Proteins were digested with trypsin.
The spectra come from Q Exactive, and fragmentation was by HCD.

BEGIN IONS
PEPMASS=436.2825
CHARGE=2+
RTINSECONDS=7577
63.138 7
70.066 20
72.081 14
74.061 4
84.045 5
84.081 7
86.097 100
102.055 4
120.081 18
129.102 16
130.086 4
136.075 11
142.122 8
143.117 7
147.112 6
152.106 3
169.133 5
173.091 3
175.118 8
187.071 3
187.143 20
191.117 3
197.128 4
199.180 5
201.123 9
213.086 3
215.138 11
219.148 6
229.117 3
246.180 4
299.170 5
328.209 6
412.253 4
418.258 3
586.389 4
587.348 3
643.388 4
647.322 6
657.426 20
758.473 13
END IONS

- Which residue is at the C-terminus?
  That is lysine (K).

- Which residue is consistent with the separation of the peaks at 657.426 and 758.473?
  The gap is 101.047, which matches threonine (T), residue mass 101.048.

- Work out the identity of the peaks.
  m/z 147.112: y1 +K
m/z 246.180: y2 +V
m/z 586.389: y5 +NLL
m/z 657.426: y6 +A
m/z 758.473: y7 +T
m/z 215.138: b2 +LT
m/z 129.102: y1-18
m/z 130.086: y1-17
m/z 197.128: b2-18
m/z 187.143: a2
m/z 173.091: internal TA
m/z 299.170: internal ANL
m/z 412.253: internal ANLL
m/z 72.081: imm(V)
m/z 74.061: imm(T)
m/z 84.081: imm(K-17)
m/z 86.097: imm(L/I)

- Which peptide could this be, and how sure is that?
  LTANLLVK
Assignment confidence: 99%

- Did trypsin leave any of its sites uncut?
  No missed cleavages.